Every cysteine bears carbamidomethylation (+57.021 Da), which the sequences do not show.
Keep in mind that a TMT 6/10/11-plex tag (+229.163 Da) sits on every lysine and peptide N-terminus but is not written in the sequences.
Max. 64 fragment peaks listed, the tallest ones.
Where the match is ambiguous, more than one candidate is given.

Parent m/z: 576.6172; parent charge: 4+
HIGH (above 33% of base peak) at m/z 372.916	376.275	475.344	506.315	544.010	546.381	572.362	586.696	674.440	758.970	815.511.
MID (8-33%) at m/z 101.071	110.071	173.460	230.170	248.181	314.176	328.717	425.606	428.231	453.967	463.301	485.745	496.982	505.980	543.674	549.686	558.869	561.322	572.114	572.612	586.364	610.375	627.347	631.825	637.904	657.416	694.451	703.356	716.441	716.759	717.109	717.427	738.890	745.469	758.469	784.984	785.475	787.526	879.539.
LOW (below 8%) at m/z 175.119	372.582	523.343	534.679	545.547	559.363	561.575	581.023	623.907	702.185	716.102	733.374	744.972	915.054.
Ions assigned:
y1 +K	376.275
y2 +V	475.344
y3 +A	546.381
y4 +Q	674.440
y5 +L	787.526
b4^2	558.869
b4^3	372.916
b6^2 +SA	637.904
b6^3	425.606
b7^2 +I	694.451
b7^3	463.301
b8^2 +E	758.970
b8^3	506.315
b9^2 +L	815.511
b9^3	544.010
b10^2 +Q	879.539
b10^3	586.696
b11^2 +A	915.054
b11^3	610.375
y4-NH3	657.416
prec-H2O^4	572.114
prec-NH3^4	572.362
imm. Q	101.071
whole tag	230.170
prec-NH3^4 iso1	572.612
Peptide: KGKDSAIELQAVK (confidence 99%)
Elemental formula: C92[13C]16H187N21[15N]4O28
Precursor error: +0.1 ppm
Intensity explained: 69%
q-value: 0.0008
Taxon: Homo sapiens
Observed mass: 2302.440 Da

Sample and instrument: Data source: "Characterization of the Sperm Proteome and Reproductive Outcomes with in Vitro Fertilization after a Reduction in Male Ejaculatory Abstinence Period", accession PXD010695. The sample analysed here came from Homo sapiens. The sample: material: sperm from semen; clinical group: normal. The proteins were cleaved with trypsin. Instrument and fragmentation method: Orbitrap Fusion, HCD.